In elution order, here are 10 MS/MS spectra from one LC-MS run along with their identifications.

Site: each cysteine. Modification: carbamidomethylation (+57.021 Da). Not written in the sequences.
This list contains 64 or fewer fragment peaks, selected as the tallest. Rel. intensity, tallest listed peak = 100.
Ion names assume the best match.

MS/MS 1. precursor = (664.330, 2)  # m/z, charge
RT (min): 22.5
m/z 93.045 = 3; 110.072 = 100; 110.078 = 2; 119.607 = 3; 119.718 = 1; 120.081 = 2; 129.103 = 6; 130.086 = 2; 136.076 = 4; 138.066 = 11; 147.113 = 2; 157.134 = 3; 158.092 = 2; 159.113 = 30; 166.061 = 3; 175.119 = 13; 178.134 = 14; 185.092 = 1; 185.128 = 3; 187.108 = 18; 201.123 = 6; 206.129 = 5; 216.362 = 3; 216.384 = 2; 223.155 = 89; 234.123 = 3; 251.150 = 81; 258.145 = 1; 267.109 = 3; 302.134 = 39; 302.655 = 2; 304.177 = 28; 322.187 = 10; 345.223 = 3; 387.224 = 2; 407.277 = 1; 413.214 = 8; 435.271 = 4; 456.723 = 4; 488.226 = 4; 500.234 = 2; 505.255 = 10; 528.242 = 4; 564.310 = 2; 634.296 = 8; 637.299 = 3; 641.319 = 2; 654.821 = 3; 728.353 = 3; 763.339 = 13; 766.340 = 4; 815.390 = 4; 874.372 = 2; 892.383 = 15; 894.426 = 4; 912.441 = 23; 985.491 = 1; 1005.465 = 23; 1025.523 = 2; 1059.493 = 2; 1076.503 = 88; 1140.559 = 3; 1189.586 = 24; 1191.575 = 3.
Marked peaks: 110.072: imm H | 157.134: int LA-CO | 158.092: y1-NH3 | 175.119: y1 | 185.128: int LA | 223.155: a2 | 251.150: b2 | 304.177: b3-H2O | 322.187: b3 | 345.223: y3 | 407.277: a4 | 435.271: b4 | 488.226: y4-NH3 | 505.255: y4 | 564.310: b5 | 634.296: y5 | 654.821: precursor-H2O²⁺ | 763.339: y6 | 874.372: y7-H2O | 892.383: y7 | 1005.465: y8 | 1076.503: y9 | 1189.586: y10
Sequence: HLALEEECGIR as its M+1 isotope
How sure: 99%
Calculated monoisotopic mass: 1325.6398 Da; Bond coverage: 9 of 10; From protein: Spectrin beta chain (EmuJ_000849000, A0A068YF82)

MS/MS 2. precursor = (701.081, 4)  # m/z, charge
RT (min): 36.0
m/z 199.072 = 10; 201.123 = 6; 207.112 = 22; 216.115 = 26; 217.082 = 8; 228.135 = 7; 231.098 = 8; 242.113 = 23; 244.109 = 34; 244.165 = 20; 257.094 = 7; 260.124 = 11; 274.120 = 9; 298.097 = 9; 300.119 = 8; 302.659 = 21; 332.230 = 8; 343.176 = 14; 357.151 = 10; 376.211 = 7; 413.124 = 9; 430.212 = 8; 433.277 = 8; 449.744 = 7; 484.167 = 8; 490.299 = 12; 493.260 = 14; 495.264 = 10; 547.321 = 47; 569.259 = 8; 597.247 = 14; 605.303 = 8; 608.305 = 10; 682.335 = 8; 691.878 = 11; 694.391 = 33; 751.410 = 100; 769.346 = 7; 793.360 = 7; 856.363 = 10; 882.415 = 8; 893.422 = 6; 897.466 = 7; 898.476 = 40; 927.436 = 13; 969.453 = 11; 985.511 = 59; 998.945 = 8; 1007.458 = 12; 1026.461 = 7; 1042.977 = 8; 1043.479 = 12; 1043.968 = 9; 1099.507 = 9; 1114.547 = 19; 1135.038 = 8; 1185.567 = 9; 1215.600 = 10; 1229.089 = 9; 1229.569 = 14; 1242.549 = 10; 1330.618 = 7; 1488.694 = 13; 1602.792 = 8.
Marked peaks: 199.072: int TD-H2O | 216.115: int GW-CO | 217.082: int TD | 231.098: int TE | 242.113: int STA-H2O | 244.109: int GW | 260.124: int STA | 274.120: int WS | 298.097: int CH | 332.230: y3 | 343.176: b3 | 376.211: y8²⁺ | 413.124: int CHD | 430.212: b4 | 433.277: y4 | 449.744: y9²⁺ | 490.299: y5 | 493.260: y10²⁺ | 547.321: y6 | 608.305: y12²⁺ | 694.391: y7 | 751.410: y8 | 898.476: y9 | 927.436: y18²⁺ | 985.511: y10 | 998.945: y19-NH3²⁺ | 1007.458: y19²⁺ | 1042.977: y20²⁺ | 1043.479: y20²⁺ isotope | 1099.507: y21²⁺ | 1114.547: y11 | 1135.038: y22²⁺ | 1185.567: y23²⁺ | 1215.600: y12 | 1229.089: y24²⁺ | 1330.618: y13 | 1488.694: y15
Sequence: VGWSTALACHDIGTDTESFGFGGTGKK as its M+2 isotope
How sure: 99%
Calculated monoisotopic mass: 2798.2970 Da; Bond coverage: 19 of 26; From protein: ATP-dependent RNA helicase (EmuJ_000545600, A0A068Y0A4)

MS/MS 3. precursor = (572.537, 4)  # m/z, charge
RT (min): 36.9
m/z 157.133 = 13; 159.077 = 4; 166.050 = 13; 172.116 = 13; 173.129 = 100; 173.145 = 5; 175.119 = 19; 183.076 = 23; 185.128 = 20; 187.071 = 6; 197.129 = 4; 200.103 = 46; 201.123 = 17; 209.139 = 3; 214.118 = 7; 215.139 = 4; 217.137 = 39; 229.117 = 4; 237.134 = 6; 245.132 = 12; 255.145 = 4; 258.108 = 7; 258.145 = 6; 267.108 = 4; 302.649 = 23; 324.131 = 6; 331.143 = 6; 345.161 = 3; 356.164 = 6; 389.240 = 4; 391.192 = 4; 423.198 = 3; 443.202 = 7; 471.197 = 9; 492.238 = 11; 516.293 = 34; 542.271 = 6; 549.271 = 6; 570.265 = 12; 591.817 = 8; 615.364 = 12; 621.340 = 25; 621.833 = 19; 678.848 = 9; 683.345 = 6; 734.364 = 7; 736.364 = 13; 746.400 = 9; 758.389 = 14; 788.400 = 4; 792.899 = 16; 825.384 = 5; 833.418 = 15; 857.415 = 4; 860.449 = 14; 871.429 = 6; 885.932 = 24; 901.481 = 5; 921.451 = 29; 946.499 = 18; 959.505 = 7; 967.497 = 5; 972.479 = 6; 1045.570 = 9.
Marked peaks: 175.119: y1 | 183.076: b2-NH3 | 200.103: b2 | 258.108: int AGE | 331.143: b3 | 391.192: y3 | 492.238: y4 | 621.340: y10²⁺ | 678.848: y11²⁺ | 734.364: y6 | 736.364: y12²⁺ | 792.899: y13²⁺ | 857.415: y14²⁺ | 871.429: y7 | 885.932: y15²⁺ | 921.451: y16²⁺ | 972.479: y8
Sequence: AQMLAGELDDLRTHLETSER as its M+2 isotope
How sure: 99%
Calculated monoisotopic mass: 2284.1118 Da; Bond coverage: 15 of 19; From protein: Myosin heavy chain (EmuJ_000920900, A0A068YE18)

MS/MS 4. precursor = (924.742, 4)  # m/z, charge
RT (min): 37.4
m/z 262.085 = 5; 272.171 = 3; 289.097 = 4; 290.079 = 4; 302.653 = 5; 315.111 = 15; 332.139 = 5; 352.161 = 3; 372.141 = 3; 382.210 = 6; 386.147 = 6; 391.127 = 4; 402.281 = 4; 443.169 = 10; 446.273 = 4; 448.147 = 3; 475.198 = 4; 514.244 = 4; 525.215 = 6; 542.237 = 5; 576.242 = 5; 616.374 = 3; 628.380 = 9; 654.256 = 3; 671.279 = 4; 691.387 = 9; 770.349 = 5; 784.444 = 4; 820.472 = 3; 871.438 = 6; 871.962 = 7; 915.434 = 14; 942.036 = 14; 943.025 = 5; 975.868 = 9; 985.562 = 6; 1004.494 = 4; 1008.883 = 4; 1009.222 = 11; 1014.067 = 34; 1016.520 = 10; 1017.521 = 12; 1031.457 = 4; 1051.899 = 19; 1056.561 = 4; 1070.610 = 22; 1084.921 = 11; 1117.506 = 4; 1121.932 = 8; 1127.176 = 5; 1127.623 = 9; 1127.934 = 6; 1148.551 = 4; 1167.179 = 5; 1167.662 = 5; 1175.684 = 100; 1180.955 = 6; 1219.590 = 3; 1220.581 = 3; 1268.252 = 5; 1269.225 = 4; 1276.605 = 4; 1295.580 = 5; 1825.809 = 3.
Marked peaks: 262.085: int TC | 289.097: int CQ | 290.079: int CE | 315.111: b3 | 386.147: int PCQ | 391.127: int TCE | 402.281: y3 | 443.169: b4 | 448.147: int TCEG | 475.198: int CEGK | 514.244: a5 | 525.215: b5-NH3 | 542.237: b5 | 628.380: y5 | 654.256: b6-NH3 | 671.279: b6 | 770.349: b7 | 942.036: y16²⁺ | 975.868: y26³⁺ | 985.562: y17²⁺ | 1008.883: y27³⁺ | 1009.222: y27³⁺ isotope | 1014.067: y18²⁺ | 1051.899: y28³⁺ | 1056.561: y9 | 1070.610: y19²⁺ | 1084.921: y29³⁺ | 1127.623: y30³⁺ | 1167.179: y21-NH3²⁺ | 1175.684: y21²⁺ | 1180.955: y31³⁺ | 1268.252: y23²⁺
Sequence: GPCQVEVTCEGKPIIGSPFTILVRPTTEPEKVR as its M+1 isotope
How sure: 90%
Calculated monoisotopic mass: 3693.9222 Da; Bond coverage: 15 of 32; From protein: Filamin (EmuJ_000859700, A0A068YFL8)

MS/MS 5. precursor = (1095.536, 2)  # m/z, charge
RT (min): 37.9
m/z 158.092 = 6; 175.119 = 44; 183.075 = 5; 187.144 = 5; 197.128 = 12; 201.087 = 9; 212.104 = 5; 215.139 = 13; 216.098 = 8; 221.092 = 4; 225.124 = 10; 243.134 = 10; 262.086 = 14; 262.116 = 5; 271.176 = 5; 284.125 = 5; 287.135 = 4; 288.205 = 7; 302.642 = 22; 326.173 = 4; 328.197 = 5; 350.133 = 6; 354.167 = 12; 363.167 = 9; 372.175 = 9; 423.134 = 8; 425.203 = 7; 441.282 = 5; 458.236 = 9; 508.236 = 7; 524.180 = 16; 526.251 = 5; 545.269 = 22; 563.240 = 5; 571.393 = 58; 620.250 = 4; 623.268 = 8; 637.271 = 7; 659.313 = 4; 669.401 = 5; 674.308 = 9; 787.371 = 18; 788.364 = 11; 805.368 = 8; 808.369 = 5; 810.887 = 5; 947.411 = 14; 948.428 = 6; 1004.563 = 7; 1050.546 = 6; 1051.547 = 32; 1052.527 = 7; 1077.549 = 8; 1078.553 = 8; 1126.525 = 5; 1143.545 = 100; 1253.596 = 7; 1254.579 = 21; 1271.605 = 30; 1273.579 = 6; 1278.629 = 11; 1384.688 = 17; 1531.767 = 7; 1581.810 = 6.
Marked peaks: 158.092: y1-NH3 | 175.119: y1 | 183.075: int EA-H2O | 197.128: int PV | 201.087: int EA | 215.139: a2 | 216.098: int TN | 225.124: b2-H2O | 243.134: b2 | 284.125: int GPE | 287.135: y2-NH3 | 354.167: b3-H2O | 363.167: int TNF | 372.175: b3 | 425.203: b4-H2O | 458.236: y4 | 526.251: b5-H2O | 545.269: y5 | 674.308: y6 | 787.371: b7-H2O | 805.368: b7 | 947.411: y8 | 1126.525: b10-NH3 | 1253.596: y11-H2O | 1254.579: y11-NH3 | 1271.605: y11 | 1384.688: y12 | 1531.767: y13
Sequence: ELEATNFIQPVCIESGPER as its M+1 isotope
How sure: 99%
Calculated monoisotopic mass: 2188.0470 Da; Bond coverage: 10 of 18; From protein: Expressed conserved protein (EmuJ_000104200, A0A087VYK5)

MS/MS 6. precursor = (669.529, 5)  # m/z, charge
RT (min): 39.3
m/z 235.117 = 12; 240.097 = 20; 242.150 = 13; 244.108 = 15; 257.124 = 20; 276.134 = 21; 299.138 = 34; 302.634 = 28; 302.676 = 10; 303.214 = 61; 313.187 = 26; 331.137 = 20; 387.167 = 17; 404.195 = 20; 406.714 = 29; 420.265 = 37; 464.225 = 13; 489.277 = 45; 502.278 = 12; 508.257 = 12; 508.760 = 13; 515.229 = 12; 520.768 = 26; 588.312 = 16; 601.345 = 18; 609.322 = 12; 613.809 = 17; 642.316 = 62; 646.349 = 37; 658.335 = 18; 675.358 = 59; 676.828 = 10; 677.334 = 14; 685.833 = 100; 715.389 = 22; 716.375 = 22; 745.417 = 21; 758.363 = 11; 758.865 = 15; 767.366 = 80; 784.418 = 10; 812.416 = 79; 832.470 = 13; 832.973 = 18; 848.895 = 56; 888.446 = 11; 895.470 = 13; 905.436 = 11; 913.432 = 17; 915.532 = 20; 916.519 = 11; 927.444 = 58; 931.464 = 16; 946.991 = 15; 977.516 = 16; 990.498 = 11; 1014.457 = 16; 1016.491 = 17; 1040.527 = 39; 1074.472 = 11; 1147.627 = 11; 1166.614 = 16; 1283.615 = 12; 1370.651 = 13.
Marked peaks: 235.117: int PH | 242.150: int LQ | 244.108: int GW | 257.124: int QQ | 276.134: int QF | 303.214: y2 | 313.187: b3 | 331.137: int SGW | 404.195: int QQF | 406.714: y6²⁺ | 464.225: y7²⁺ | 489.277: y4 | 502.278: int PHGPL | 520.768: y8²⁺ | 588.312: b5 | 601.345: int PHGPLV | 609.322: b11²⁺ | 613.809: y9²⁺ | 642.316: y10²⁺ | 658.335: y5-NH3 | 675.358: y5 | 676.828: y11-H2O²⁺ | 677.334: y11-H2O²⁺ isotope | 685.833: y11²⁺ | 716.375: b6 | 758.363: y12-H2O²⁺ | 758.865: y12-H2O²⁺ isotope | 767.366: y12²⁺ | 812.416: y6 | 848.895: y13²⁺ | 927.444: y7 | 1040.527: y8 | 1283.615: y10 | 1370.651: y11
Sequence: ALQQFQPHGPLVNSEYYSGWLDHWGEKR as its M+1 isotope
How sure: 90%
Next best: ALQQFQPHGPLVN[Deamidated]SEYYSGWLDHWGEKR (5%)
Calculated monoisotopic mass: 3341.6006 Da; Bond coverage: 15 of 27; From protein: Beta-galactosidase (EmuJ_000741700, A0A068Y5S4)

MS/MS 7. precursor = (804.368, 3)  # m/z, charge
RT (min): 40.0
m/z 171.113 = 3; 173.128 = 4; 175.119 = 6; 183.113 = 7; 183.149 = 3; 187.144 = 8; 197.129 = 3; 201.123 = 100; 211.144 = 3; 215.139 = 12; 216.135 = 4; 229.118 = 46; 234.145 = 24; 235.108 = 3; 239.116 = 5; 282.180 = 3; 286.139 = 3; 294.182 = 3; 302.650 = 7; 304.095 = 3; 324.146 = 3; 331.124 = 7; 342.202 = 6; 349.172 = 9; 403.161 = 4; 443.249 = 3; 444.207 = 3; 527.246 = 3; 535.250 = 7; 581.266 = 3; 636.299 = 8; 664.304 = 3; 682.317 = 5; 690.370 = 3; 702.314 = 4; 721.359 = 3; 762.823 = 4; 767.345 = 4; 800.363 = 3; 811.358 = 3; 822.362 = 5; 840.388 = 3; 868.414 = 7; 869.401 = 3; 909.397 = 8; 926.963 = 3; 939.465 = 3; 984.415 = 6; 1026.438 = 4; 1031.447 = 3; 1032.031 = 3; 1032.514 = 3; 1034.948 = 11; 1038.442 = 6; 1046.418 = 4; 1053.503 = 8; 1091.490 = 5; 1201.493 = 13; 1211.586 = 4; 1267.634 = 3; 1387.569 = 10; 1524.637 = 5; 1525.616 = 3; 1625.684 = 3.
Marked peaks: 187.144: int IT-CO | 197.129: int IT-H2O | 201.123: a2 | 215.139: int IT | 216.135: y2-H2O | 229.118: b2 | 234.145: y2 | 239.116: int TH | 286.139: int GDI | 324.146: int HW | 331.124: int TGGD | 342.202: b3 | 349.172: y3 | 403.161: int TWD | 443.249: b4 | 535.250: y4 | 636.299: y5 | 762.823: y12²⁺ | 822.362: y7 | 909.397: y8 | 984.415: y17²⁺ | 1026.438: y18-NH3²⁺ | 1034.948: y18²⁺ | 1038.442: y9 | 1091.490: y19²⁺ | 1201.493: y10 | 1387.569: y11 | 1524.637: y12 | 1625.684: y13
Sequence: DIITGGDITHWYESGETWDSK as its M+1 isotope
How sure: 99%
Calculated monoisotopic mass: 2409.0761 Da; Bond coverage: 14 of 20; From protein: Dipeptidyl peptidase 3 (EmuJ_001028100, A0A068YK72)

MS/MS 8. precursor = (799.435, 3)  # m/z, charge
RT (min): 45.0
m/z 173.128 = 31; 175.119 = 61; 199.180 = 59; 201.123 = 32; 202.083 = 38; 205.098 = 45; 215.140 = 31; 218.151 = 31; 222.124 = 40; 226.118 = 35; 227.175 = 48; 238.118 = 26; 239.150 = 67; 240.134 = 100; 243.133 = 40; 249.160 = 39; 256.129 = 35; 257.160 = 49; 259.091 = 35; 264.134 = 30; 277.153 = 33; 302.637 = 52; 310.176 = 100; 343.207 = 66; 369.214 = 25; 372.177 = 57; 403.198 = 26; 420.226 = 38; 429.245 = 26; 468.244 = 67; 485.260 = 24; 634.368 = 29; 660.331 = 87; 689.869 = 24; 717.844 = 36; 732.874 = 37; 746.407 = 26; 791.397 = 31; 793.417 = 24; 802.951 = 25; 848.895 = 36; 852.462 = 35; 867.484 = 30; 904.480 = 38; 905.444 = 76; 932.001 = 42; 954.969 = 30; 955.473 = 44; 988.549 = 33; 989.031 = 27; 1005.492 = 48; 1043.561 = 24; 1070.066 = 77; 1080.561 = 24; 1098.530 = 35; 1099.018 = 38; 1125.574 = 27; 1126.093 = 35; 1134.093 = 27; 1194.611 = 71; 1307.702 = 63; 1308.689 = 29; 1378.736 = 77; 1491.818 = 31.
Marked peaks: 199.180: int LL-CO | 215.140: int LE-CO | 227.175: int LL | 239.150: b2-H2O | 240.134: b2-NH3 | 243.133: int LE | 249.160: int YL-CO | 257.160: b2 | 259.091: int EE | 277.153: int YL | 310.176: y2 | 372.177: int LEE | 403.198: b3-NH3 | 420.226: b3 | 468.244: y4 | 485.260: int LEEL | 689.869: y12²⁺ | 746.407: y13²⁺ | 791.397: b6 | 793.417: precursor-NH3³⁺ | 802.951: y14²⁺ | 852.462: y7 | 867.484: y15²⁺ | 904.480: b7 | 932.001: y16²⁺ | 988.549: y17²⁺ | 1043.561: b18²⁺ | 1070.066: y18²⁺ | 1080.561: y9 | 1125.574: y19-NH3²⁺ | 1134.093: y19²⁺ | 1194.611: y10 | 1307.702: y11 | 1378.736: y12 | 1491.818: y13
Sequence: KQYLEELLALNLDRIDSAYK as its M+1 isotope
How sure: 99%
Calculated monoisotopic mass: 2394.2795 Da; Bond coverage: 14 of 19; From protein: UDP-N-acetylglucosamine diphosphorylase (EmuJ_000774100, A0A068Y6L6)

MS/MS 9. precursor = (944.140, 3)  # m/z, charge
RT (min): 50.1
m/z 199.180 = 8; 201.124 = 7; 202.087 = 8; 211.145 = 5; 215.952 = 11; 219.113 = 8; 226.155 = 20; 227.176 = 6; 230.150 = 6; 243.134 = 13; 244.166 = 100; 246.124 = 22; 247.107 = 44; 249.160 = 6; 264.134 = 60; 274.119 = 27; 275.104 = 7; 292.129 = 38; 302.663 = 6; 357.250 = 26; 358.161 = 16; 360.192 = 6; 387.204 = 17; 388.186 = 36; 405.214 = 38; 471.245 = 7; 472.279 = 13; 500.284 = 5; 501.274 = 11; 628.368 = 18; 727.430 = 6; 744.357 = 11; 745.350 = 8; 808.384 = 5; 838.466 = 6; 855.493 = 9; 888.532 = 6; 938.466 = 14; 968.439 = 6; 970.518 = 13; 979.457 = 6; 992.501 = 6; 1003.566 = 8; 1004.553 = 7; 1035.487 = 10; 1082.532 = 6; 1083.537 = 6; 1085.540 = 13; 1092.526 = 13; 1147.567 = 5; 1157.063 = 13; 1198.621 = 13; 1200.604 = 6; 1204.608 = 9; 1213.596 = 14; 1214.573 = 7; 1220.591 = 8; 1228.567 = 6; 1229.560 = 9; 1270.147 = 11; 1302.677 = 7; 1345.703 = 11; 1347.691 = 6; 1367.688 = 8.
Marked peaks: 199.180: int LL-CO | 211.145: int LP | 226.155: y2-H2O | 227.176: int LL | 230.150: int TK | 243.134: int LE | 244.166: y2 | 264.134: a2 | 274.119: b2-H2O | 275.104: b2-NH3 | 292.129: b2 | 357.250: y3 | 358.161: int LED | 387.204: b3-H2O | 388.186: b3-NH3 | 405.214: b3 | 471.245: int LLED | 472.279: y4 | 500.284: b4-H2O | 501.274: b4-NH3 | 628.368: y6 | 727.430: y7 | 744.357: b6-H2O | 745.350: b6-NH3 | 838.466: y8-NH3 | 855.493: y8 | 938.466: precursor-NH3³⁺ | 970.518: y9 | 979.457: b16-H2O²⁺ | 1083.537: y19-H2O²⁺ | 1092.526: y19²⁺ | 1157.063: y20²⁺ | 1204.608: y21-H2O²⁺ | 1213.596: y21²⁺ | 1220.591: y11 | 1228.567: b21-H2O²⁺ | 1270.147: y22²⁺ | 1367.688: y12
Sequence: QYLLEDIEETTKFLDDQVGVDLPK plus a sodium ion in place of a proton (+21.982 Da), site not determined
How sure: 90%
From protein: phosphoenolpyruvate carboxykinase (GTP) (I3NX80)

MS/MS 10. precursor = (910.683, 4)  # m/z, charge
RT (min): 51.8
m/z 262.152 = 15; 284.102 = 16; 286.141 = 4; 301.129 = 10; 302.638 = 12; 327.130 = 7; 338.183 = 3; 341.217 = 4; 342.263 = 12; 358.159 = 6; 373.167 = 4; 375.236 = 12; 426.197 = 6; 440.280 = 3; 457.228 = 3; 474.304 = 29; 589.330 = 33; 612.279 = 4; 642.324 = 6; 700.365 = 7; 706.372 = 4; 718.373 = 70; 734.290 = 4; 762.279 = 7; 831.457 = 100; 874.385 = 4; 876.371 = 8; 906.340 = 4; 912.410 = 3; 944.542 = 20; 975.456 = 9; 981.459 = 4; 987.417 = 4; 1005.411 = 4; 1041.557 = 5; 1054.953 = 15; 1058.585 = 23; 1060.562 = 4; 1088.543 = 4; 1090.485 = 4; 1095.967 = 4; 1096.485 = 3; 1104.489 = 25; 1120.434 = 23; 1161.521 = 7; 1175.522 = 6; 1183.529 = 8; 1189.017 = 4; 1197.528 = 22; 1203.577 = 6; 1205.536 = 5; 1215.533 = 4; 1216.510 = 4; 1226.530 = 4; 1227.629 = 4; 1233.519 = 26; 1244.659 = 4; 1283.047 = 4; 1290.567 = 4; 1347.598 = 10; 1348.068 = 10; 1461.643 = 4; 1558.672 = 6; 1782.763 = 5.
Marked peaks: 262.152: y2 | 301.129: int WN | 327.130: int PND | 341.217: int NIL | 358.159: int LED | 373.167: int WW | 375.236: y3 | 426.197: int PNDV | 457.228: int LEDV | 474.304: y4 | 589.330: y5 | 612.279: int PNDVW | 700.365: y6-H2O | 718.373: y6 | 831.457: y7 | 906.340: b9 | 944.542: y8 | 1005.411: b10 | 1041.557: y9-NH3 | 1054.953: b20²⁺ | 1058.585: y9 | 1095.967: b21-NH3²⁺ | 1104.489: b21²⁺ | 1120.434: b11 | 1189.017: b22-NH3²⁺ | 1197.528: b22²⁺ | 1227.629: y10-NH3 | 1233.519: b12 | 1244.659: y10 | 1290.567: b23²⁺ | 1347.598: b24²⁺ | 1558.672: b15 | 1782.763: b17
Sequence: DMGTYGHGSVDIPIDSHPNDVWWNILEDVLSR as its M+2 isotope
How sure: 99%
Calculated monoisotopic mass: 3636.6943 Da; Bond coverage: 17 of 31; From protein: N-acyl-aliphatic-L-amino acid amidohydrolase (A0A068YAC3)

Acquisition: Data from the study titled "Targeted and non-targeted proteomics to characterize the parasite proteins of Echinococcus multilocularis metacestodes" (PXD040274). The sample is from Echinococcus multilocularis. Conditions of this sample: material: metacestode vesicle tissue; method: nanoLC C18, Q Exactive, data-dependent label-free. Proteolysis was carried out with trypsin. For these spectra the fragmentation method was HCD.